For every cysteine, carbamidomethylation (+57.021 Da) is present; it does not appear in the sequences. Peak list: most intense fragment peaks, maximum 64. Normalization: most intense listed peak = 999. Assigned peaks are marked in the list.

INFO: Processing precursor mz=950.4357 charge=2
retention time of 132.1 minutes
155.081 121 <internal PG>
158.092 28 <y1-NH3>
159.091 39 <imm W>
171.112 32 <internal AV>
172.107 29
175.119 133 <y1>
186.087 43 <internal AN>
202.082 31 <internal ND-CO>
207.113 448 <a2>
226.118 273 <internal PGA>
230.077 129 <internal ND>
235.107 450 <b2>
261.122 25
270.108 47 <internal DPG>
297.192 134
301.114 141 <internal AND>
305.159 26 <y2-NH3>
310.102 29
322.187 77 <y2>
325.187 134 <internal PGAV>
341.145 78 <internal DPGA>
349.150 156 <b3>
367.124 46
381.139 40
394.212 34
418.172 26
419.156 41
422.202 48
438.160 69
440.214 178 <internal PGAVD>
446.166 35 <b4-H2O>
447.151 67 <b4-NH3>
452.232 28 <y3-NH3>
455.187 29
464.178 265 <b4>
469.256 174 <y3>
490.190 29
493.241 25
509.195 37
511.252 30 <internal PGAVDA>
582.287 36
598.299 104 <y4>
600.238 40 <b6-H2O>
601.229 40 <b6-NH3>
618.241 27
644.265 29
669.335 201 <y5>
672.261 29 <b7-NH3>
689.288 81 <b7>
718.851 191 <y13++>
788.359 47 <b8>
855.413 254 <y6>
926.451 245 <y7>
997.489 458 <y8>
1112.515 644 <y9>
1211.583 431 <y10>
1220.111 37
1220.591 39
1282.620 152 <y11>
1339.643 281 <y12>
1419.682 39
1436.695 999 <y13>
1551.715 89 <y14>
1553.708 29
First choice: YANDPGAVDAAWAEFFR, probability 99%
Modified residues: none | Chemical formula: C88H118N22O26 | Monoisotopic mass: 1898.8588 Da | Backbone bonds with an ion: 15 of 16 | Protein's organism: Ruegeria pomeroyi | Stretches of unproven order: Y1-A2

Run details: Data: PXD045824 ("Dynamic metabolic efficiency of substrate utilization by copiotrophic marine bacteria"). Organisms in this study: Alteromonas macleodii and Ruegeria pomeroyi DSS-3. Protease: trypsin. Acquisition instrument: Orbitrap Fusion.